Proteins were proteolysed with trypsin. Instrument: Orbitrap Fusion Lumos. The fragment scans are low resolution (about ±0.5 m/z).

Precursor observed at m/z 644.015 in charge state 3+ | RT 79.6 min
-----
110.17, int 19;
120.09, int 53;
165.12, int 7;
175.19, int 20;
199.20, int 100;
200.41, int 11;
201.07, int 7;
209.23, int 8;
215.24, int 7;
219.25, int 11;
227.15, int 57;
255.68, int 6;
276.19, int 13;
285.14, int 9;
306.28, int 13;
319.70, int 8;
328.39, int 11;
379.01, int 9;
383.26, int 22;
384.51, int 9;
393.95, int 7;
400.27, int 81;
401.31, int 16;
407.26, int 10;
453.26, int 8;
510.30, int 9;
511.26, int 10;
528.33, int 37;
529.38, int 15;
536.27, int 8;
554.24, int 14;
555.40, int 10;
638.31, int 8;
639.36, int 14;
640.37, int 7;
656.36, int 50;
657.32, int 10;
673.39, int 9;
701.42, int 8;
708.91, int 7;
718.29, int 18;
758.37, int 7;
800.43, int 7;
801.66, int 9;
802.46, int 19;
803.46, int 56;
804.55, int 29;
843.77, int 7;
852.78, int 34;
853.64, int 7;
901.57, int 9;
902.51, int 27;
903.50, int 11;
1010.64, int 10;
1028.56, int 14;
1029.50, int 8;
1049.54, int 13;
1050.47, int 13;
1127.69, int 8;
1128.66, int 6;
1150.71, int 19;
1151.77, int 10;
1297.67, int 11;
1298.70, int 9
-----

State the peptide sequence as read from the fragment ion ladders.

The precursor ion (m/z 644.015, charge 3+) has a neutral mass of 1929.023 Da.

With water plus a proton (19.018) as the starting point, the y ladder from the C-terminus reads:
y1 175.19: +156.17 = R
y3 400.27: +225.08 = a mass that would fit K/Q + P
y4 528.33: +128.06 = K/Q
y5 656.36: +128.03 = K/Q
y6 803.46: +147.10 = F
y7 902.51: +99.05 = V
y8 1049.54: +147.03 = F
y9 1150.71: +101.17 = T
y10 1297.67: +146.96 = F
From the final y ion to the whole peptide (MH+): 632.36 = unidentified residues

b series from the N-terminal end, starting value H+ (1.007):
b2 227.15: +226.14 = a mass that would fit E + P, or L/I + L/I
b3 328.39: +101.24 = T
b(n) 1028.56: +700.17 = unidentified residues
b(n) 1127.69: +99.13 = V

The complement of y 1297.67 lies 304.98 from b 328.39: unidentified residues

These singly charged ions give only part of the sequence: {226.14}T{304.98}FTFVF(K/Q)(K/Q){225.08}R.

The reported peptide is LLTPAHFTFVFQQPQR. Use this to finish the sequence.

226.14 Da is LL, whose residues add up to 226.168.
304.98 Da is PAH, whose residues add up to 305.149.
225.08 Da is PQ, whose residues add up to 225.111.
Calculated mass 1929.026 Da; observed 1929.023 Da.

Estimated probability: 99%
Peak labels: 175.19 = y1 | 400.27 = y3 | 528.33 = y4 | 656.36 = y5 | 803.46 = y6 | 902.51 = y7 | 1049.54 = y8 | 1150.71 = y9 | 1297.67 = y10 | 718.29 = y11^2+ | 852.78 = y14^2+ | 227.15 = b2 | 328.39 = b3 | 1028.56 = b9 | 1127.69 = b10 | 285.14 = y2-H2O | 383.26 = y3-NH3 | 510.30 = y4-H2O | 511.26 = y4-NH3 | 639.36 = y5-NH3 | 708.91 = y11-H2O^2+ | 209.23 = b2-H2O | 407.26 = b4-H2O | 199.20 = a2 | 110.17 = Imm-H | 120.09 = Imm-F | 401.31 = y3 13C | 529.38 = y4 13C | 657.32 = y5 13C | 804.55 = y6 13C | 903.50 = y7 13C | 1029.50 = b9 13C | 1128.66 = b10 13C | 1151.77 = y9 13C | 1298.70 = y10 13C